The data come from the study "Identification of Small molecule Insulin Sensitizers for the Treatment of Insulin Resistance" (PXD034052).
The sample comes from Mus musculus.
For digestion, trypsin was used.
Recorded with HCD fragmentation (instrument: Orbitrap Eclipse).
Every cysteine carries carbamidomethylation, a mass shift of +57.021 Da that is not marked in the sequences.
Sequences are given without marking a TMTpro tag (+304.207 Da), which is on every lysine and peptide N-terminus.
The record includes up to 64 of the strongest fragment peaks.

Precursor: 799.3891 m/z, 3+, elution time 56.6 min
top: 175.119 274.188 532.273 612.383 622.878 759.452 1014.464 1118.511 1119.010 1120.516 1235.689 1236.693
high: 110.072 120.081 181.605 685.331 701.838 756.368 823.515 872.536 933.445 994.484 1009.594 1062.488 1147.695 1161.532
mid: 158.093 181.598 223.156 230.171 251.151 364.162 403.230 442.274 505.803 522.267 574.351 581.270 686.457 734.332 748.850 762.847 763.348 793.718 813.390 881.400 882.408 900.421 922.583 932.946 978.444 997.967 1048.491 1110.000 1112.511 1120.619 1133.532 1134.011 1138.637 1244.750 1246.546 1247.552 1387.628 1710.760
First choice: HNIQFSSFDIFSDEEVR plus a sodium ion in place of a proton (+21.982 Da), site not determined
Estimated confidence: good
Alternative assignments: n/a
From protein: Glutaredoxin-3 (Glrx3, Q9CQM9)
Location: 174-190
Species: Mus musculus
Observed mass: 2395.145 Da
Annotation: [(110.072, "Imm-H"), (120.081, "Imm-F"), (158.093, "y1-17"), (175.119, "y1"), (274.188, "y2"), (403.230, "y3"), (442.274, "b1"), (532.273, "y4"), (701.838, "b9^2+"), (734.332, "y6"), (793.718, "prec-17^3+"), (881.400, "y7"), (932.946, "b13^2+"), (994.484, "y8")]